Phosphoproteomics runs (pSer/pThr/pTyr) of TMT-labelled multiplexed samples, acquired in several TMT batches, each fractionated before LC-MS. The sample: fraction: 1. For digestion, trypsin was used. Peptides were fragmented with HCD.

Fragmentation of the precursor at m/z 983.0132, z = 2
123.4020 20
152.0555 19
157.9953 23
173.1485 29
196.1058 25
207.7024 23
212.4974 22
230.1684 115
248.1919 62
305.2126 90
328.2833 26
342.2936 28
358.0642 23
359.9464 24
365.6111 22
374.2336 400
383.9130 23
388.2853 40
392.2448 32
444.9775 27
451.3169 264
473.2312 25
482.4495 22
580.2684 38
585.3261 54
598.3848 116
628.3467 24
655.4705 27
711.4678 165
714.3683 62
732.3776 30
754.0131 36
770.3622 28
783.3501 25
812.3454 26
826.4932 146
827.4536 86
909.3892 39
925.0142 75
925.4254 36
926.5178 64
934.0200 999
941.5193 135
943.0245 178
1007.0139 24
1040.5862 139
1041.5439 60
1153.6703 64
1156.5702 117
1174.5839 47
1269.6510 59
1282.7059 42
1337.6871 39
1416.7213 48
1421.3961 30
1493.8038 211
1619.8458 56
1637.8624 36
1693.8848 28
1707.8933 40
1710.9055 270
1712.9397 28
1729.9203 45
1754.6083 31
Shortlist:
#1 (tmtpro)-S(ph)PNELVDDLFK(tmtpro), probability 0.99
PTMs: a TMTpro tag on the N-terminus, phosphorylation on S1 and a TMTpro tag on K11
Chemical formula: C73[13C]14H140N15[15N]4O29P
Calculated monoisotopic mass: 1964.0153 Da
Precursor error: -1.8 ppm
Share of listed intensity explained: 58%
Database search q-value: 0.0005
Neutral mass: 1964.012 Da
Order not shown by the fragments: P2-N3
Marked peaks:
whole tag: 305.2126
y1: 451.3169
b3-H3PO4: 585.3261
y2: 598.3848
y3: 711.4678
b4-H3PO4: 714.3683
b4: 812.3454
y4: 826.4932
b5-H3PO4: 827.4536
b5: 925.4254
b6-H3PO4: 926.5178
precursor-H3PO4++: 934.0200
y5: 941.5193
y6: 1040.5862
b7-H3PO4: 1041.5439
y7: 1153.6703
b8-H3PO4: 1156.5702
b9-H3PO4: 1269.6510
y8: 1282.7059
b10-H3PO4: 1416.7213
y10: 1493.8038